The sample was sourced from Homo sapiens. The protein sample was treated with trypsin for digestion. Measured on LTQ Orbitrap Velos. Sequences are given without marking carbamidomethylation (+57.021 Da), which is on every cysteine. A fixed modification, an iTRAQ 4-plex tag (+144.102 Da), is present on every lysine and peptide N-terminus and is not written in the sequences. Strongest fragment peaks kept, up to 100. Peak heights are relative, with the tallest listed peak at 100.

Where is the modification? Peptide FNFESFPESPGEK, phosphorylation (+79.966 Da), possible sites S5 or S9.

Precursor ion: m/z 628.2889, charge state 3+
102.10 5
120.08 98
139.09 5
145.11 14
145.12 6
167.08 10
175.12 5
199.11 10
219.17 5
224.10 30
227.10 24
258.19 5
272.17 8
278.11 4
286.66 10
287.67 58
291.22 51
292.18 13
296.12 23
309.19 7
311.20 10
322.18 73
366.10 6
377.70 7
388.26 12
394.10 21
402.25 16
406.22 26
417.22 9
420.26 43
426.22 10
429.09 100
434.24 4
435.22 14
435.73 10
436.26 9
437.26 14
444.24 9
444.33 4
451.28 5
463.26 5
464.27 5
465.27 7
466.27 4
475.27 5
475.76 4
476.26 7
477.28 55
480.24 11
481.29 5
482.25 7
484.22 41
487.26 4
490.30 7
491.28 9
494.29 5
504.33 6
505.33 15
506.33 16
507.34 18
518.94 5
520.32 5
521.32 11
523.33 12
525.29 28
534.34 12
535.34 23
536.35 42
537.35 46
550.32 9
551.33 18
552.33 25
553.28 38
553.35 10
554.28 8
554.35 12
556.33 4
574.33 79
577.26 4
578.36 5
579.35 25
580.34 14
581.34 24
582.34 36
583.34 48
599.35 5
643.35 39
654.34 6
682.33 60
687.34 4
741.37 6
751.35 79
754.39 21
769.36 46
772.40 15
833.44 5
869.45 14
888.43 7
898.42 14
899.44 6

Modification at S9 explains y7++ at 484.22 and b5 at 769.36; modification at S5 does not. The position is S9, as in FNFESFPES[Phospho]PGEK.

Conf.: firm
Ions assigned: 120.08 immonium F | 145.11 intact tag | 199.11 int(PE-CO) | 227.10 int(PE) | 287.67 y4++ | 291.22 y1 | 292.18 b1 | 322.18 y5-H3PO4++ | 394.10 int(PES[Phospho]) | 402.25 y2-H2O | 406.22 b2 | 420.26 y2 | 477.28 y3 | 484.22 y7++ | 525.29 a3 | 556.33 y4-H2O | 574.33 y4 | 643.35 y5-H3PO4 | 654.34 a4 | 682.33 b4 | 741.37 a5 | 751.35 b5-H2O | 769.36 b5 | 772.40 y6-H3PO4 | 869.45 y7-H3PO4 | 898.42 b6-H2O | 899.44 b6-H2O iso1